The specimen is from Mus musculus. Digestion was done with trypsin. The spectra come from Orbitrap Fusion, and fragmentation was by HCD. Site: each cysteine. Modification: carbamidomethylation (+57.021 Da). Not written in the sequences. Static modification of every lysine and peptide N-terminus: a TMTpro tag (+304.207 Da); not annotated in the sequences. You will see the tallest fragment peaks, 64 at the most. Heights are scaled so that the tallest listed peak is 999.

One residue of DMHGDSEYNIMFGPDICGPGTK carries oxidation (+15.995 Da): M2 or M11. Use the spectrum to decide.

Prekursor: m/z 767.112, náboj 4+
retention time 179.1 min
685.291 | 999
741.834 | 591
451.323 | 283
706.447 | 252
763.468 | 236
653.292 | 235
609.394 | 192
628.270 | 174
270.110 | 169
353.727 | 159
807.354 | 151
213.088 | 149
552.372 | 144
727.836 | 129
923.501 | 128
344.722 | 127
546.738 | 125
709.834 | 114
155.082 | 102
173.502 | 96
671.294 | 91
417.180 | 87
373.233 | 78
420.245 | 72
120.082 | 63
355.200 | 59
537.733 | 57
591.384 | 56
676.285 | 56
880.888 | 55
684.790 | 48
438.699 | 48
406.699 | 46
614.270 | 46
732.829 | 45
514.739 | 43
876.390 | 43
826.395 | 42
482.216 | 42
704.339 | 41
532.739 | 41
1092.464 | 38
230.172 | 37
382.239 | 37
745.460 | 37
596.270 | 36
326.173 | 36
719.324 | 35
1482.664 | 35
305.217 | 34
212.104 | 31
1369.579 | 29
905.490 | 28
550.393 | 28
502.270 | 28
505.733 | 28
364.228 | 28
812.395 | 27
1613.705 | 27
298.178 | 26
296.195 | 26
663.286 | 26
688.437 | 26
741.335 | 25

M2 is the modified position, so the peptide reads DM(ox)HGDSEYNIMFGPDICGPGTK. Ion evidence (b8++ at 628.270, b9++ at 685.291 and b10++ at 741.834) fits M2, not M11.

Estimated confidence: 0.99
Fragment assignments: 120.082: Imm-F, 155.082: GP internal, 212.104: GPG internal, 213.088: PD internal, 270.110: GPD internal, 296.195: y3-H2O++, 305.217: whole tag, 326.173: PDI internal, 344.722: y4-H2O++, 353.727: y4++, 373.233: y5-H2O++, 382.239: y5++, 417.180: FGPD internal, 420.245: b1, 438.699: b5++, 451.323: y1, 482.216: b6++, 537.733: b7-H2O++, 546.738: b7++, 552.372: y2, 591.384: y3-H2O, 609.394: y3, 628.270: b8++, 676.285: b9-H2O++, 685.291: b9++, 688.437: y4-H2O, 704.339: b3, 706.447: y4, 732.829: b10-H2O++, 741.834: b10++, 745.460: y5-H2O, 763.468: y5, 807.354: b11++, 812.395: b5-CH4SO, 876.390: b5, 880.888: b12++, 905.490: y6-H2O, 923.501: y6, 1092.464: b7, 1369.579: b9, 1482.664: b10, 1613.705: b11